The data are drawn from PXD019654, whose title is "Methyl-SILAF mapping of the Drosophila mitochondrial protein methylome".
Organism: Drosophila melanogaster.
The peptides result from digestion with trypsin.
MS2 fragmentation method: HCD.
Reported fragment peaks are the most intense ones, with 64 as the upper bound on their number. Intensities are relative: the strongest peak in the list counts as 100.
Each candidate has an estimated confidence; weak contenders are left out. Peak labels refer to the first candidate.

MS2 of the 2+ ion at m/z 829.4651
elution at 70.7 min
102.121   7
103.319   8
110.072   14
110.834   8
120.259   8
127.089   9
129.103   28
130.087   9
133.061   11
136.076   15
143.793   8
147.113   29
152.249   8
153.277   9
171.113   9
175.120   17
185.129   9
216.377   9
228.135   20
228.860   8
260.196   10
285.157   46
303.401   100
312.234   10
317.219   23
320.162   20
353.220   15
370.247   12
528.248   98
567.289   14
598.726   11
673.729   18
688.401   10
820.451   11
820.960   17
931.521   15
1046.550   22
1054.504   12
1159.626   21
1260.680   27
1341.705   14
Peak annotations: y1-H2O at 129.103, y1-NH3 at 130.087, y1 at 147.113, b2 at 228.135, y2 at 260.196, b3 at 285.157, y3 at 317.219, y6 at 688.401, parent-H2O++ at 820.451, parent-H2O++ isotope at 820.960, y8 at 931.521, y9 at 1046.550, y10 at 1159.626, y11 at 1260.680, b12 at 1341.705
Hits: {"LNGLTLDKDKQDGLK": "99%"}
Modified residues: none | Elemental formula: C71H124N20O25 | Precursor mass error: +6.6 ppm | Backbone bonds with an ion: 10 of 14 | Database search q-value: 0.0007 | From protein: LD37516p (Dmel\CG11771, Q9VC06) | Measured neutral mass: 1656.916 Da | Residues whose order the peaks leave open: L1-N2, K8-D9, K10-D12